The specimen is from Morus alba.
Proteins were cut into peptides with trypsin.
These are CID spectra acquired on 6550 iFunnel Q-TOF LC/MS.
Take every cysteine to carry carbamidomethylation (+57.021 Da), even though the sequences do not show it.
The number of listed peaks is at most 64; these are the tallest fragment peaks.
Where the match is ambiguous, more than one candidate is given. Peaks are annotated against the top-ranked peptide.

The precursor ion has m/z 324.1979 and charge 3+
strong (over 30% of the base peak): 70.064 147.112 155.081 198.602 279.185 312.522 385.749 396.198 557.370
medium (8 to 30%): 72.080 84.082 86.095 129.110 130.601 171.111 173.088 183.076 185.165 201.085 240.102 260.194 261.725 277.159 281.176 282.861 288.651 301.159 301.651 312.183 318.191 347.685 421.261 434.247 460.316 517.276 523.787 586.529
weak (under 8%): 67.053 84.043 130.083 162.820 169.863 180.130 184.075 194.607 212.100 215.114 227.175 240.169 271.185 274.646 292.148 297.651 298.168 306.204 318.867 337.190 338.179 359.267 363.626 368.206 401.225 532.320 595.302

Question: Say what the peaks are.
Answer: 147.112 [y1 +K]; 260.194 [y2 +L]; 130.601 [y2++]; 359.267 [y3 +V]; 460.316 [y4 +T]; 557.370 [y5 +P]; 279.185 [y5++]; 385.749 [y7++ +GR]; 421.261 [y8++ +A]; 281.176 [y8+++]; 201.085 [b2 +EA]; 130.083 [y1-NH3]; 183.076 [b2-H2O]; 240.102 [b3-H2O]; 396.198 [b4-H2O]; 198.602 [b4-H2O++]; 297.651 [b6-H2O++]; 347.685 [b7-NH3++]; 173.088 [a2]; 318.191 [p-H2O+++]; 70.064 [imm(P)]; 72.080 [imm(V)]; 84.043 [imm(E-H2O)]; 84.082 [imm(K-NH3)]; 86.095 [imm(L/I)]

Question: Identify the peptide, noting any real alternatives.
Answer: EAGRPTVLK [high]